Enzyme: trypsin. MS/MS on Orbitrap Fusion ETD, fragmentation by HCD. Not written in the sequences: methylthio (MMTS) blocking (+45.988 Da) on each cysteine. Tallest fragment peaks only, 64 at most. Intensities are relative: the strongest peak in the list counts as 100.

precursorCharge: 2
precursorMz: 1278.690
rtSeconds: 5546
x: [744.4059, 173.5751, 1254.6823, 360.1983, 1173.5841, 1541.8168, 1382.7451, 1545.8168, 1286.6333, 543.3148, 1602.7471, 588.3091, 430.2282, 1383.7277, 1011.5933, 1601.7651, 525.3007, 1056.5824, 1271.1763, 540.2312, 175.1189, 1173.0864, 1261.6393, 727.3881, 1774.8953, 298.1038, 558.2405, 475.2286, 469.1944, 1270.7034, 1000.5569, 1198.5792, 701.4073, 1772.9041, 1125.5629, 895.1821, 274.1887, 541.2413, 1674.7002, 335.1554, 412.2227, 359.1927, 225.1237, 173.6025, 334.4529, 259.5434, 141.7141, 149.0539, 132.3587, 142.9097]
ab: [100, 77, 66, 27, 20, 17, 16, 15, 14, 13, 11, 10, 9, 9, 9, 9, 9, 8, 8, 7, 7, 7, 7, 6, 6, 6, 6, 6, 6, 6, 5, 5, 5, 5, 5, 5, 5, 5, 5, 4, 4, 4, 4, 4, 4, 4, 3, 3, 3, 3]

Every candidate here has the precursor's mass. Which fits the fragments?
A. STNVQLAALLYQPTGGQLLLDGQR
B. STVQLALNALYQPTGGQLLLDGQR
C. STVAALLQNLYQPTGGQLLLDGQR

(C)
Matched b and y ion counts: 10 for A, 10 for B and 14 for C.

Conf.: high
Identified fragments: 1254.6823 = y12, 360.1983 = y3, 1382.7451 = y13, 1545.8168 = y14, 543.3148 = b6, 588.3091 = y5, 430.2282 = b5, 1011.5933 = b10, 525.3007 = b6-H2O, 1056.5824 = y10, 175.1189 = y1, 475.2286 = y4, 701.4073 = y6, 1772.9041 = y16, 412.2227 = b5-H2O, 359.1927 = b4